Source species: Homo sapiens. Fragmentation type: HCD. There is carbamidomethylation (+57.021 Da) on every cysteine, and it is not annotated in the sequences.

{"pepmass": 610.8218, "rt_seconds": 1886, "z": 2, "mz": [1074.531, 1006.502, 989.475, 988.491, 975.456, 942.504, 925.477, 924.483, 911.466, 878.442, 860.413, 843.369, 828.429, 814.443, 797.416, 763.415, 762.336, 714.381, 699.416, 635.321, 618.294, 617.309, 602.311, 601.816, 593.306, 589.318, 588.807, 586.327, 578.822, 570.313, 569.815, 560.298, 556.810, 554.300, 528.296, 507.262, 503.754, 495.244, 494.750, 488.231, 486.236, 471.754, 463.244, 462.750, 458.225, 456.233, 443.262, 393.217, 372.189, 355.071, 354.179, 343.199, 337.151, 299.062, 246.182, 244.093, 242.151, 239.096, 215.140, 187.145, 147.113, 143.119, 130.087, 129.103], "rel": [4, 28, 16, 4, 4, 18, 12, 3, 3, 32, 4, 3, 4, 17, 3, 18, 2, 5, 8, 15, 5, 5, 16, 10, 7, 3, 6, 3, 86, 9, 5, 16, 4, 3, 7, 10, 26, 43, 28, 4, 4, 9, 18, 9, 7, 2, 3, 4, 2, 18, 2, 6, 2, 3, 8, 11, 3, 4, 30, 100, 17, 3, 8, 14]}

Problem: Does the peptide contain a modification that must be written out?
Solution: Yes. Present: oxidation on M8.

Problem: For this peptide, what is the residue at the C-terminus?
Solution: Residue: lysine (K).

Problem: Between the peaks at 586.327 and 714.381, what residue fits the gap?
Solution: Gap 128.054: glutamine (Q), residue mass 128.059.

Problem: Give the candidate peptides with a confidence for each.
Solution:
1. TLQDKQNM(ox)VK	firm, 99%

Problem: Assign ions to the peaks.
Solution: y1 at 147.113; y2 at 246.182; y3 at 393.217; y4 at 507.262; y5 at 635.321; y6 at 763.415; y7 at 878.442; y8 at 1006.502; y8++ at 503.754; y9++ at 560.298; b2 at 215.140; b3 at 343.199; b4 at 458.225; b5 at 586.327; b6 at 714.381; b7 at 828.429; b8 at 975.456; b8++ at 488.231; b9 at 1074.531; y1-H2O at 129.103; y1-NH3 at 130.087; y4-CH4SO at 443.262; y5-NH3 at 618.294; y6-CH4SO at 699.416; y7-CH4SO at 814.443; y8-CH4SO at 942.504; y8-H2O at 988.491; y8-NH3 at 989.475; y8-CH4SO++ at 471.754; y8-H2O++ at 494.750; y8-NH3++ at 495.244; y9-CH4SO++ at 528.296; b8-CH4SO at 911.466; a2 at 187.145; precursor-CH4SO++ at 578.822; precursor-H2O++ at 601.816; precursor-NH3++ at 602.311; internal LQ at 242.151; internal QD at 244.093; internal QDK at 372.189; internal DKQN at 486.236

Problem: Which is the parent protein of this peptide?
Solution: Sorting nexin-9 (SNX9, Q9Y5X1), residues 530 to 539.